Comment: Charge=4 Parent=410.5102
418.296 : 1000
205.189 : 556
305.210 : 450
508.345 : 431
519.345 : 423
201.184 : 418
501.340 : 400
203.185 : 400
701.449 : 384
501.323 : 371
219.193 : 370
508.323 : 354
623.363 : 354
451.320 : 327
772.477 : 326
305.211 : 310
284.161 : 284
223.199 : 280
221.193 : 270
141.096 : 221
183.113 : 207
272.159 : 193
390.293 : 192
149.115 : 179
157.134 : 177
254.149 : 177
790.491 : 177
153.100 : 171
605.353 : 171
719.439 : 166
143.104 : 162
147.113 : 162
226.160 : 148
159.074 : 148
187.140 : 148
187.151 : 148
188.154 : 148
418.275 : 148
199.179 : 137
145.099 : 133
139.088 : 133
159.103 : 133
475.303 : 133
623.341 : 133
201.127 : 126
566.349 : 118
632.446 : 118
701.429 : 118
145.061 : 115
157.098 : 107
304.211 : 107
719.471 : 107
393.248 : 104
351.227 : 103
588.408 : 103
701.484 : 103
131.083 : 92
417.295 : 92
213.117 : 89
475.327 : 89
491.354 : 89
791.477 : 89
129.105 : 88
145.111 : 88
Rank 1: [iTRAQ8plex]-LTLSALLDGK[iTRAQ8plex] - tentative, 60%; else [iTRAQ8plex]-LTLSALIDGK[iTRAQ8plex] - tentative, 40%
These differ only by I and L, which have the same mass.
Observed mass: 1638.012 Da
Interpreted peaks (first sequence): y1 2+ at 226.160 | LSA-H2O internal at 254.149 | LSA internal at 272.159 | whole tag at 305.211 | b1 at 418.296 | y1 at 451.320 | a2 at 491.354 | b2-H2O at 501.340 | y2 at 508.345 | b2 at 519.345 | y3-H2O at 605.353 | y3 at 623.363 | b4-H2O at 701.449 | b4 at 719.471 | b5-H2O at 772.477 | b5 at 790.491

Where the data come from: The origin of the sample is Felis catus. Conditions of this sample: time: 7 days post-infection. The peptides come from proteins digested with trypsin. MS used: TripleTOF 5600.